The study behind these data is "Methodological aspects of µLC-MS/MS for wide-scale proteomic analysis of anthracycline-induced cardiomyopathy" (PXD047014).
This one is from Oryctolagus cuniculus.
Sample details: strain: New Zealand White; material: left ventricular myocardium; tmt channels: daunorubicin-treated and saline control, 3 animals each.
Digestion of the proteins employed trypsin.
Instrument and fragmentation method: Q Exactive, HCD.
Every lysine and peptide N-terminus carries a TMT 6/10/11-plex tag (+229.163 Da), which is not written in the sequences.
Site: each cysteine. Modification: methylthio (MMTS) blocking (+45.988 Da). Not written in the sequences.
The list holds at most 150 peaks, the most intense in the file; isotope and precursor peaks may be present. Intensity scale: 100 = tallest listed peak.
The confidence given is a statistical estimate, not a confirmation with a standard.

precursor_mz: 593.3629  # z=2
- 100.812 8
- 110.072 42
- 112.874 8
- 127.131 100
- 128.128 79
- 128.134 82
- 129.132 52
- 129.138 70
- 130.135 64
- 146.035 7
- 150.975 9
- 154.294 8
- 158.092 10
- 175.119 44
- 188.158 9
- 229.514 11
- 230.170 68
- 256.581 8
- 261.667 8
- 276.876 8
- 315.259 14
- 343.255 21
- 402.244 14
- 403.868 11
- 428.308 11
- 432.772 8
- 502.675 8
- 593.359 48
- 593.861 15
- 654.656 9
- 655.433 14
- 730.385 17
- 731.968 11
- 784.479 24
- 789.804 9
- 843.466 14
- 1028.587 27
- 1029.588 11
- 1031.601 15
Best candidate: LLGAAEVQR
Assignment confidence: very high, 98%
Close rivals: -
Modifications: only the fixed ones | Error: +2.7 ppm | Matched intensity: 75% | Protein: Spectrin alpha chain, non-erythrocytic 1 (SPTAN1, G1T346) | Protein positions: 294-302 | Organism: Oryctolagus cuniculus
Explained peaks: 127.131 reporter ion, 128.134 reporter ion, 128.128 reporter ion, 129.138 reporter ion, 230.170 intact tag, 130.135 reporter ion, 129.132 reporter ion, 593.359 precursor^2, 175.119 y1, 784.479 b6, 343.255 b1, 730.385 y7, 593.861 precursor^2 M+1, 402.244 y3, 843.466 y8, 315.259 a1, 655.433 b5, 158.092 y1-NH3